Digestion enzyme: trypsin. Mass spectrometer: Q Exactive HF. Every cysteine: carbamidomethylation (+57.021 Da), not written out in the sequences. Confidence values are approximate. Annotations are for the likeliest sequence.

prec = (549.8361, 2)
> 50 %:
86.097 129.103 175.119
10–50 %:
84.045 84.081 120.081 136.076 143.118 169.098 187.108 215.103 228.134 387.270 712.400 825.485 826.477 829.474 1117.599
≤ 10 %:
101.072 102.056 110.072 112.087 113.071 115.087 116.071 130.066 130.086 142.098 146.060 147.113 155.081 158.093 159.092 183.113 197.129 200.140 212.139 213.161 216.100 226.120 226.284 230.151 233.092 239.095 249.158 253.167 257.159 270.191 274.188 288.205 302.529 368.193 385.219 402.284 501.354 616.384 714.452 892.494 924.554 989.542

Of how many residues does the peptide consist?
9 residues in total.

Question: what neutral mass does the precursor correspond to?
The m/z less the proton mass (1.00728), all multiplied by 2, is 1097.658 Da.

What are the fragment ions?
y1 at 175.119, y2 at 274.188, y3 at 387.270, y6 at 714.452, y7 at 829.474, b2 at 270.191, b3 at 385.219, b6 at 712.400, b7 at 825.485, b8 at 924.554, y1-NH3 at 158.093, y2-NH3 at 257.159, b2-NH3 at 253.167, b3-NH3 at 368.193, int. DV-CO at 187.108, int. VL at 213.161, int. DV at 215.103, imm(L/I) at 86.097, imm(R-NH3) at 112.087

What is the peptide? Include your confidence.
LRDVLDIVR (99%)

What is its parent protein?
glycerophosphodiester phosphodiesterase (MLI01_24040, A0A4Y4B9N0, Microbacterium maritypicum), residues 130 to 138 (shared; other genes: 1).